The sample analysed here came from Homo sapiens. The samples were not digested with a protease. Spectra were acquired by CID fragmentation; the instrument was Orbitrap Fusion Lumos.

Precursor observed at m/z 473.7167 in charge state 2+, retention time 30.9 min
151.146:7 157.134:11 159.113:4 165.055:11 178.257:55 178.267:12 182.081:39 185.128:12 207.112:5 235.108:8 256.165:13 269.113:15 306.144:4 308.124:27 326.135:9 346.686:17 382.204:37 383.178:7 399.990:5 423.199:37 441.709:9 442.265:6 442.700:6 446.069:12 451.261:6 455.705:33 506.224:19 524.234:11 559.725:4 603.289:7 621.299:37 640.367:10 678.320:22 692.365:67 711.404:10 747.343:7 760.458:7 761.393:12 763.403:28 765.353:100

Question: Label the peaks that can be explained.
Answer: [(765.353, "b8"), (182.081, "y1"), (423.199, "b4"), (621.299, "b6"), (308.124, "y3-H2O"), (678.320, "b7"), (506.224, "y5-H2O"), (269.113, "y2"), (524.234, "y5"), (326.135, "y3"), (603.289, "b6-H2O"), (747.343, "b8-H2O"), (383.178, "b8^2")]

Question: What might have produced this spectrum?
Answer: HGIDPTGSY
How sure: very strong, 99%
Alternative assignments: n/a